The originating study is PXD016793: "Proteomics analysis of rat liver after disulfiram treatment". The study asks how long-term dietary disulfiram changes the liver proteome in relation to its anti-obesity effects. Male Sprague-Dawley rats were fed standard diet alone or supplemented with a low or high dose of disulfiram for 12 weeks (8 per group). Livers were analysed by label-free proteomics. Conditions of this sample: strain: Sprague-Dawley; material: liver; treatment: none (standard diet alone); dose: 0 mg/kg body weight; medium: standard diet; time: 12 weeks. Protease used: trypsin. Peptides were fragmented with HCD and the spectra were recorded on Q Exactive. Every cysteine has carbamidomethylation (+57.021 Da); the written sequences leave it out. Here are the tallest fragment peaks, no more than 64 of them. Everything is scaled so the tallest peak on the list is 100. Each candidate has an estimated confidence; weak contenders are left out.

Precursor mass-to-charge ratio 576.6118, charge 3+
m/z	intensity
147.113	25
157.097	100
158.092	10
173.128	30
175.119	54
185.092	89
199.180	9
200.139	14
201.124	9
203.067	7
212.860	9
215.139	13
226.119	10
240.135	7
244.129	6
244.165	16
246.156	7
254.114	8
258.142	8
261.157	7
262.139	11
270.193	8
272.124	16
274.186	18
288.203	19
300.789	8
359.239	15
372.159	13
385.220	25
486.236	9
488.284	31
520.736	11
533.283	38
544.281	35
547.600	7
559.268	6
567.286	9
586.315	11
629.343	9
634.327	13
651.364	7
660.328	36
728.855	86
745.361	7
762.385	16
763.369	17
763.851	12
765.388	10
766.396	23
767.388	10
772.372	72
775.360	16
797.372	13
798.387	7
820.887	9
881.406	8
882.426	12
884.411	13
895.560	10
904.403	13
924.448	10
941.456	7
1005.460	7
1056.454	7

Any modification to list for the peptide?
Nope.

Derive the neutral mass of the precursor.
The calculation (m/z − 1.00728) × 3 returns 1726.814 Da.

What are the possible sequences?
SPSPGRLEEDGDELAR, very strong, 99%

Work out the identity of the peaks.
y1 +R 175.119, y2 +A 246.156, y3 +L 359.239, y4 +E 488.284, y6 +GD 660.328, y7 +D 775.360, y8 +E 904.403, y13^2+ 728.855, y13^3+ 486.236, y14^2+ +S 772.372, y15^3+ +P 547.600, b2 +SP 185.092, b3 +S 272.124, y1-NH3 158.092, y14-H2O^2+ 763.369, y14-NH3^2+ 763.851, b3-H2O 254.114, a2 157.097, a3 244.129, internal-RL 270.193